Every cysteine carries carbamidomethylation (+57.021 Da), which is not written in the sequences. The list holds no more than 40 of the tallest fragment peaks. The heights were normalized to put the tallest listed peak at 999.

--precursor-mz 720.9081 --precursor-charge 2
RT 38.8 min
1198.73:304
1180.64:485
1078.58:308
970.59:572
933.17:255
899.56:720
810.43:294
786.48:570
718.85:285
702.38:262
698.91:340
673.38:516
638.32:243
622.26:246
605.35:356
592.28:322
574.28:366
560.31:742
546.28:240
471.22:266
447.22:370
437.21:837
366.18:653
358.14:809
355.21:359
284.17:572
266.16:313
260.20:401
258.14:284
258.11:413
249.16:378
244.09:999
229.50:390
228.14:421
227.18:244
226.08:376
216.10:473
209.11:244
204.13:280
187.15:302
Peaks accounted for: y2 204.13 | y4 447.22 | y5 560.31 | y6 673.38 | y7 786.48 | y8 899.56 | y9 970.59 | b2 244.09 | b3 358.14 | b4 471.22 | b2-H2O 226.08 | b6-NH3 638.32 | a2 216.10 | internal NL 228.14
Possible sequences:
- NENLALLILNEGK 0.99
Elemental formula: C63H109N17O21; Monoisotopic mass: 1439.7984 Da; Mass error: +2.3 ppm; Backbone bonds with an ion: 9 of 12; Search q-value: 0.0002

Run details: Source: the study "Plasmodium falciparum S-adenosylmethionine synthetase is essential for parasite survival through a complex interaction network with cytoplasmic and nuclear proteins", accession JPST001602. Sample conditions: organism: Plasmodium falciparum; strain: NF54; extract: streptavidin pull-down of biotinylated proteins; method: nanoLC-MS/MS Orbitrap Exploris 480 DDA positive mode. Proteins were cut into peptides with trypsin. Fragmentation used: HCD.